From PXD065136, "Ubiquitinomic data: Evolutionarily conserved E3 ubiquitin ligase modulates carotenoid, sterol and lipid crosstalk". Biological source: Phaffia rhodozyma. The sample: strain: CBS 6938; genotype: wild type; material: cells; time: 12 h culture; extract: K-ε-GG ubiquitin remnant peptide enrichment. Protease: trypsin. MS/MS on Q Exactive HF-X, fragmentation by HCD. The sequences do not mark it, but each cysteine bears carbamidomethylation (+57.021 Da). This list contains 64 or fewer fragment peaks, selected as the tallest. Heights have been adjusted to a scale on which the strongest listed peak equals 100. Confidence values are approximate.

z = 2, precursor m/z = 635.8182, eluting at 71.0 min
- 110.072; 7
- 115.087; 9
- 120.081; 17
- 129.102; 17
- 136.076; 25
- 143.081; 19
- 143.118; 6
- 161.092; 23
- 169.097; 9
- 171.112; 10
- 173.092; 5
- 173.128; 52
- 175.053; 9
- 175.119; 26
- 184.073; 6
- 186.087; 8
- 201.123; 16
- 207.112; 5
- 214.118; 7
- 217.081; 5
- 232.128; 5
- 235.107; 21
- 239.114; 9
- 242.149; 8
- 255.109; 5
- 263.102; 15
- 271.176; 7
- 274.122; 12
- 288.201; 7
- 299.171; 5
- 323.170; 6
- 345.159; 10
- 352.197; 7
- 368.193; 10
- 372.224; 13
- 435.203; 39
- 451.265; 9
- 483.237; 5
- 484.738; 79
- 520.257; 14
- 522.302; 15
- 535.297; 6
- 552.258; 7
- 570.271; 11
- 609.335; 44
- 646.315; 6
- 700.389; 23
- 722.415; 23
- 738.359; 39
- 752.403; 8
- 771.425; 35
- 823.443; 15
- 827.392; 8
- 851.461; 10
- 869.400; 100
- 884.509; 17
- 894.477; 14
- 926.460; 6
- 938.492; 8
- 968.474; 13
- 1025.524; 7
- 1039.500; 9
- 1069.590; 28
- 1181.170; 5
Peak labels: 869.400 -> b8; 484.738 -> b9(2+); 738.359 -> b7; 435.203 -> b8(2+); 161.092 -> y2; 143.081 -> y2-H2O; 520.257 -> b10(2+); 968.474 -> b9; 570.271 -> b5; 239.114 -> b2; 1039.500 -> b10; 242.149 -> VAA internal; 110.072 -> imm H; 214.118 -> y3-H2O; 352.197 -> b3; 552.258 -> b5-H2O; 483.237 -> b4; 232.128 -> y3
Proposed peptide: THLMSPAMVAAAA (confidence 0.99)
Monoisotopic mass: 1269.6210 Da; Explained intensity: 39%; Backbone bonds with an ion: 9 of 12; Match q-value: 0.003; Source protein: 3-isopropylmalate dehydratase (A0A0F7SJE7); Measured neutral mass: 1269.622 Da; Cleavage: one end was not made by the enzyme; Residues the ladder does not order: T1-H2, P6-A7